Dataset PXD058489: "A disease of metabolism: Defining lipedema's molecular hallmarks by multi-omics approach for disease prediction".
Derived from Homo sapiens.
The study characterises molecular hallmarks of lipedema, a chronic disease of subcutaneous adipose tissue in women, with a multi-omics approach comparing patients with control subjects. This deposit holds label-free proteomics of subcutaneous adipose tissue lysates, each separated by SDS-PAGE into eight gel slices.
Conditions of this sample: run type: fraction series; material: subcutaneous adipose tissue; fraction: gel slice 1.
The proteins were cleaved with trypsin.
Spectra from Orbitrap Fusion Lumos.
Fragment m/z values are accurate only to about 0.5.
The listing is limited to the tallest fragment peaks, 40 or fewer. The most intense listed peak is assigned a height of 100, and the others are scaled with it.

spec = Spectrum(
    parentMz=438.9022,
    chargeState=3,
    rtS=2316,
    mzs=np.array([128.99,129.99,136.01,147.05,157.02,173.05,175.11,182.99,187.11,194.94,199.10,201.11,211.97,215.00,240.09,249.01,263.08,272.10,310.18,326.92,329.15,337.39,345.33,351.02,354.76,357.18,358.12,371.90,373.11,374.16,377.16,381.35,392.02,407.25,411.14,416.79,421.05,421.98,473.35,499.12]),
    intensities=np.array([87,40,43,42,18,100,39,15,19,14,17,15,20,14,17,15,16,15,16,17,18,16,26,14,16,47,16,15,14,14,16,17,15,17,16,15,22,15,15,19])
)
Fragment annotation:
y1 +R 175.11
y7^2 357.18
b2 +LT 215.00
b4 +EE 473.35
a2 187.11
y3 or b6^2 345.33
ID: LTEEESAPIGIR 85%
Modifications: none | Formula: C56H95N15O21 | Calculated monoisotopic mass: 1313.6827 Da | Protein: Immunoglobulin superfamily member 3 (IGSF3, O75054) | Protein positions: 1096-1107 | Order not shown by the fragments: L1-T2, S6-I11